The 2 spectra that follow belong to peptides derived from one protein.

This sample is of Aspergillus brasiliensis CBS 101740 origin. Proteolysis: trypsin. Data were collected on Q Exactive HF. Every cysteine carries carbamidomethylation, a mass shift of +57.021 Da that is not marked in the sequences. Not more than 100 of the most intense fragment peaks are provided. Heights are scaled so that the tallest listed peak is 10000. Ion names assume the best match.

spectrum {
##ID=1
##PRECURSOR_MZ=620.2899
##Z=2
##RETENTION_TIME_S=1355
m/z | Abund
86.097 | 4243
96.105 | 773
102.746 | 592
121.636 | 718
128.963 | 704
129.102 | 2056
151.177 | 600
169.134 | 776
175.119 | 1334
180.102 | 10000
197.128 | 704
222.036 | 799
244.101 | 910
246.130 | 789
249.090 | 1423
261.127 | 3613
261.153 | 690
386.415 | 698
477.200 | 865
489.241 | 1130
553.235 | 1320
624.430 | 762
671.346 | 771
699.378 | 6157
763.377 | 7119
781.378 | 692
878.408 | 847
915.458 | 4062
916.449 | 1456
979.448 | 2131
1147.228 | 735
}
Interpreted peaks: 175.119 y1+ +R, 553.235 y5+, 763.377 y7+ +PI, 878.408 y8+ +D, 979.448 y9+ +T, 261.127 b2+ +IM[+15.9949], 477.200 b4+ +TD, 489.241 y5-CH4SO+, 699.378 y7-CH4SO+, 915.458 y9-CH4SO+, 197.128 b2-CH4SO+, 86.097 immonium L/I
Rank 1: IM[+15.9949]TDPISGM[+15.9949]SR
Match confidence: very strong

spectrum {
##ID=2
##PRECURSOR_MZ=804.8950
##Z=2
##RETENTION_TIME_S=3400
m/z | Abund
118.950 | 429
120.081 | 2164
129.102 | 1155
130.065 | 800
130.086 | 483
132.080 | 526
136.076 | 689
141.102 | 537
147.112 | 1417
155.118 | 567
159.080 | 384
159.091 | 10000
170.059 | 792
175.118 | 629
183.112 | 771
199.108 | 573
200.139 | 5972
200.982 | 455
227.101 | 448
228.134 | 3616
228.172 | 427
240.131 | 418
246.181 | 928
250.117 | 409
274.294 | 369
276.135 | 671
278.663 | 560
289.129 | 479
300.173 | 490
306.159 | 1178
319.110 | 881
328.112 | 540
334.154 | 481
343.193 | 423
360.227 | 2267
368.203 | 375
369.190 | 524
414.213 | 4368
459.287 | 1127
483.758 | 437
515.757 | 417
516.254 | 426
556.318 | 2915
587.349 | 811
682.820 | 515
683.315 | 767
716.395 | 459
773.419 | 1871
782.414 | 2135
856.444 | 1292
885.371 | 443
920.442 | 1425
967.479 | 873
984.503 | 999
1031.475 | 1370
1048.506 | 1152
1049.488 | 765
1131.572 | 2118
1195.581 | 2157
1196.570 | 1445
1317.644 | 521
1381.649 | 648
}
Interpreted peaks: 147.112 y1+ +K, 246.181 y2+ +V, 360.227 y3+ +N, 459.287 y4+ +V, 587.349 y5+ +Q, 716.395 y6+ +E, 773.419 y7+ +G, 920.442 y8+ +M[+15.9949], 1048.506 y9+ +Q, 1195.581 y10+ +F, 1381.649 y11+ +W, 228.134 b2+ +NL, 414.213 b3+ +W, 129.102 y1-H2O+, 130.086 y1-NH3+, 228.172 y2-H2O+, 343.193 y3-NH3+, 984.503 y9-CH4SO+, 1031.475 y9-NH3+, 515.757 y9-H2O++, 516.254 y9-NH3++, 1131.572 y10-CH4SO+, 682.820 y11-NH3++, 200.139 a2+, 276.135 FQ internal, 306.159 WF-CO internal, 334.154 WF internal, 120.081 immonium F, 159.091 immonium W
Rank 1: NLWFQM[+15.9949]GEQVNVK
Match confidence: very strong

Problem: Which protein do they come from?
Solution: RRM domain-containing protein (ASPBRDRAFT_137633, A0A1L9U4K3).

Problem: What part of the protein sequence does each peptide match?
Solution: NLWFQMGEQVNVK (84-96), IMTDPISGMSR (193-203).

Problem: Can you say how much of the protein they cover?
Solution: Covered residues: 24/403 (6%).